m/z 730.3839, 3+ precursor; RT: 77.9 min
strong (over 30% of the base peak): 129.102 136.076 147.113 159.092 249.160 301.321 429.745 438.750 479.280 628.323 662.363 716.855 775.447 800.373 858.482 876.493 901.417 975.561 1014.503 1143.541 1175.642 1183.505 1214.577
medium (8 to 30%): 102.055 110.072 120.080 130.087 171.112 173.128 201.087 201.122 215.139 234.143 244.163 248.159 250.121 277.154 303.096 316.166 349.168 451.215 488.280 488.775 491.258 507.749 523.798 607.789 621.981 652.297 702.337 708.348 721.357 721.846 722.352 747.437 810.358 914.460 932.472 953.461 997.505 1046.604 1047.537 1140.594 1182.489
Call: RLATYGITVAELTGDHQLCK (prob. 99%)
Mods: none
Molecular formula: C95H157N27O30S
Monoisotopic mass: 2188.1310 Da
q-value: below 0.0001
Source protein: U5 small nuclear ribonucleoprotein 200 kDa helicase (Snrnp200, Q6P4T2)
Location: 558-577
Taxon: Mus musculus
Observed mass: 2188.130 Da
Order taken from the database: R1-G6, G14-D15, Q17-L18
Peak labels: 102.055 imm(E), 110.072 imm(H), 129.102 y(1)-H2O, 130.087 y(1)-NH3, 136.076 imm(Y), 147.113 y(1), 171.112 internal GI, 173.128 internal TV-CO, 201.087 internal AE, 201.122 internal TV, 215.139 internal IT, 250.121 y(2), 429.745 b(8)-H2O²⁺, 438.750 b(8)²⁺, 451.215 y(8)²⁺, 479.280 b(9)-H2O²⁺, 488.280 b(9)²⁺, 491.258 y(4), 507.749 y(9)²⁺, 523.798 b(10)²⁺, 607.789 y(11)²⁺, 628.323 y(5), 662.363 b(6), 775.447 b(7), 800.373 y(7), 858.482 b(8)-H2O, 876.493 b(8), 901.417 y(8), 975.561 b(9), 1014.503 y(9), 1046.604 b(10), 1143.541 y(10), 1175.642 b(11), 1214.577 y(11)

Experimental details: This one is from Mus musculus. Conditions of this sample: strain: C57BL/10J; extract: SDS lysate, MED FASP LysC and trypsin digest. Protease: trypsin. The measurements used Q Exactive HF as the mass spectrometer and HCD for fragmentation.